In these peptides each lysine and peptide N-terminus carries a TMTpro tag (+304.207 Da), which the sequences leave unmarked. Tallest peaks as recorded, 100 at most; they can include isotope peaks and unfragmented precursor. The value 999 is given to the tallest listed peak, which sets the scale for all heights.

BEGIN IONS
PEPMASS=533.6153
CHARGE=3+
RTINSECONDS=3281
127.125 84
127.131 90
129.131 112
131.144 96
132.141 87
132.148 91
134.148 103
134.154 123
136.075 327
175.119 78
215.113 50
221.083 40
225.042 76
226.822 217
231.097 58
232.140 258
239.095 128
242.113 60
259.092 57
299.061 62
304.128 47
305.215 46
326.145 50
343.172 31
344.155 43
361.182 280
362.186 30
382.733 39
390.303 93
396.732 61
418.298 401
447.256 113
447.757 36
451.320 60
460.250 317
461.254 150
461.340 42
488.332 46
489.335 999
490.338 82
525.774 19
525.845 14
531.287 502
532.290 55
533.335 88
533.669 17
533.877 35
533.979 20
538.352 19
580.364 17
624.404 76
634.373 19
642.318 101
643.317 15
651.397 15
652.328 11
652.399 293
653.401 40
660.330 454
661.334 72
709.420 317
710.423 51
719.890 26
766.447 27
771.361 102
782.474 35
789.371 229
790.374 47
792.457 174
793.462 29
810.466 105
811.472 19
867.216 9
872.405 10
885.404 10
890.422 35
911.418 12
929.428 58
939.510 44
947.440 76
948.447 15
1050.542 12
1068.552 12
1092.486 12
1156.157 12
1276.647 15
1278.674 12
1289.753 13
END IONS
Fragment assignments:
ion	m/z
y1	175.12
y2	232.14
y3	361.18
y4	460.25
y5	531.29
y6	660.33
y7	789.37
y8	890.42
y9	947.44
b1	418.30
b2	489.34
b3	652.40
b4	709.42
b5	810.47
b6	939.51
b7	1068.55
y2-NH3	215.11
y3-H2O	343.17
y3-NH3	344.16
y6-H2O	642.32
y7-H2O	771.36
y8-H2O	872.41
y9-H2O	929.43
y10-H2O	1092.49
b5-H2O	792.46
b7-H2O	1050.54
a1	390.30
a2	461.34
a3	624.40
a5	782.47
internal-TE	231.10
internal-EE	259.09
imm(Y)	136.08
whole tag	305.22
tag reporter	127.13
tag reporter	127.13
tag reporter	129.13
tag reporter	131.14
tag reporter	132.14
tag reporter	132.15
tag reporter	134.15
tag reporter	134.15
y3 iso1	362.19
y4 iso1	461.25
b2 iso1	490.34
y5 iso1	532.29
y6-H2O iso1	643.32
b3 iso1	653.40
y6 iso1	661.33
b4 iso1	710.42
y7 iso1	790.37
b5-H2O iso1	793.46
b5 iso1	811.47
y9 iso1	948.45
Peptide: LAYGTEEAVEGR
Conf.: 99%
Mods: only the fixed ones; Molecular formula: C63[13C]7H112N16[15N]2O24; Source protein: 1,4-dihydroxy-2-naphthoyl-CoA synthase (menB, Q6MHP8); Location: 270-281; Precursor neutral mass: 1597.824 Da

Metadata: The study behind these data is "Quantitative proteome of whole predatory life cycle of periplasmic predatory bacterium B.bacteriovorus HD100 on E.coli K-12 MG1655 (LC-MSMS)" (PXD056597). Material from Bdellovibrio bacteriovorus HD100 was analysed. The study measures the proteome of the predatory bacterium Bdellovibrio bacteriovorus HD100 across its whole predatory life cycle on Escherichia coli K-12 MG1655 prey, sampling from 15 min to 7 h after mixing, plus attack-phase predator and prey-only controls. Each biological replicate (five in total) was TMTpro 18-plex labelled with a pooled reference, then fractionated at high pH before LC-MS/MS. Sample details: strain: HD100 and K-12 MG1655; material: cell pellet; genotype: wild type; medium: Ca/HEPES buffer. Digestion protease: trypsin. The mass spectrometer used for acquisition was Orbitrap Fusion Lumos.